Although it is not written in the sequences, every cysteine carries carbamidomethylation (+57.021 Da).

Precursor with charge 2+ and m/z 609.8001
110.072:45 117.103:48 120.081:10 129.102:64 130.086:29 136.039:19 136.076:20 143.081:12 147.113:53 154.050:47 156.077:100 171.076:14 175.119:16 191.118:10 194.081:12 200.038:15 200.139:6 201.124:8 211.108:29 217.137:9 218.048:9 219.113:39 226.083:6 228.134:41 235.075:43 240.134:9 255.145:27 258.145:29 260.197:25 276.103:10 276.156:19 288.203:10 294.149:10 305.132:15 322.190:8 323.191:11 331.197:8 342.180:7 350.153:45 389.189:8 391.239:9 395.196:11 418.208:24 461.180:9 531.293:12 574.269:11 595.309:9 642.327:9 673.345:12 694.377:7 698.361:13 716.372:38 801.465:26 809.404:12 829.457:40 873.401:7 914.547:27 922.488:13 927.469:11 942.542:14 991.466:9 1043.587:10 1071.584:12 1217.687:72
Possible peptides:
1. VQNAM[Oxidation]QLYVH | high
Modifications: oxidation on M5; Matched intensity: 26%; Cleavages seen: 6 of 9; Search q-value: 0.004
What each peak is: 110.072 is H immonium; 136.076 is Y immonium; 156.077 is y1; 200.139 is a2; 211.108 is b2-NH3; 228.134 is b2; 255.145 is y2; 342.180 is b3; 418.208 is y3; 461.180 is internal QNAM[Oxidation]; 531.293 is y4; 642.327 is y5-NH3; 927.469 is y8-CH4SO; 991.466 is y8

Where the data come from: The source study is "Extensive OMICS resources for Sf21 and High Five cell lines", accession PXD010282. The study's record names Spodoptera frugiperda and Trichoplusia ni. Sample conditions: strain: Sf21; material: cells; extract: tryptic peptides, high pH reversed-phase prefractionated; method: MaxQuant Andromeda peak list, HCD FTMS. The digesting enzyme was trypsin. Fragments with a clear isotope pattern were recalculated as singly charged ions.